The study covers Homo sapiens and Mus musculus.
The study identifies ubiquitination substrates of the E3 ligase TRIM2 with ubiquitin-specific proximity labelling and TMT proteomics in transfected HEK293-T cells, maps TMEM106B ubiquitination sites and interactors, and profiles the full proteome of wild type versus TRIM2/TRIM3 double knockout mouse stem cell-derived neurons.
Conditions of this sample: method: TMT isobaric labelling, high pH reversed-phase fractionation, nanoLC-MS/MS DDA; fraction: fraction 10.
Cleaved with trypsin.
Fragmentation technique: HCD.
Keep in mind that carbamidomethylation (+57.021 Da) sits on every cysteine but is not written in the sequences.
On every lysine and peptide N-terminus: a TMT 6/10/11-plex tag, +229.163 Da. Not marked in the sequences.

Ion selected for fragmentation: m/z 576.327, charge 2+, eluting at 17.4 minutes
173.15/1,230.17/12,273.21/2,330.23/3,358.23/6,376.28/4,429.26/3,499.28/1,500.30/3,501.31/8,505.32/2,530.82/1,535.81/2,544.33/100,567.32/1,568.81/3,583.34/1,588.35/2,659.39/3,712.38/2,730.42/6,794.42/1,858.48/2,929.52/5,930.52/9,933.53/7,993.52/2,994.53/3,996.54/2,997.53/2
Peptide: GAAAM[Oxidation]EK - 0.85; alternatively something unlisted - 0.15
Modified residues: oxidation on M5 | Calculated mass: 1150.6422 Da | Matched intensity: 72% | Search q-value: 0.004 | Order not shown by the fragments: G1-A2
Peak assignments: prec-CH4SO++ at 544.33, tag ion at 230.17, b2 at 358.23, y1 at 376.28, b3 at 429.26, a2 at 330.23, y4-CH4SO at 659.39, b4 at 500.30, y3-CH4SO at 588.35, y2 at 505.32, b6-CH4SO at 712.38, prec-H2O++ at 567.32, y5 at 794.42, b5-CH4SO at 583.34